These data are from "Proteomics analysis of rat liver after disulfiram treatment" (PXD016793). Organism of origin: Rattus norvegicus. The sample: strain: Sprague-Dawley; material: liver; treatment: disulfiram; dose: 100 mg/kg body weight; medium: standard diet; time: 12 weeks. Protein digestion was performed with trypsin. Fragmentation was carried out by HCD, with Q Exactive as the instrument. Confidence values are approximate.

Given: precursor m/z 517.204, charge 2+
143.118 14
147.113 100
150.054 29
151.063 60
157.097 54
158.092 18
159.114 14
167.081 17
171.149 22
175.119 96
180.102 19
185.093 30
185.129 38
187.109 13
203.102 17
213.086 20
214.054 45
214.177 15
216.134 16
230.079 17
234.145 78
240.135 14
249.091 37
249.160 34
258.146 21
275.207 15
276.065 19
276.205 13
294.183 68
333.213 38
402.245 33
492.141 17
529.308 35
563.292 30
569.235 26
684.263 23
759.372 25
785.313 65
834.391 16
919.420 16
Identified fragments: 147.113 y1, 185.093 b2-CH4SO, 249.091 b2, 294.183 y2, 492.141 internal-TDC[+57.0215]D, 569.235 y4, 684.263 y5, 785.313 y6
Leading candidate: TM[+15.9949]TDC[+57.0215]DFK 99%
Molecular formula: C41H64N10O17S2
Calculated mass: 1032.3892 Da
Share of listed intensity explained: 29%
Cleavages seen: 5 of 7
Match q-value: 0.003
Organism: Rattus norvegicus
Order not fixed by the main ion series: T1-M2, C5-D6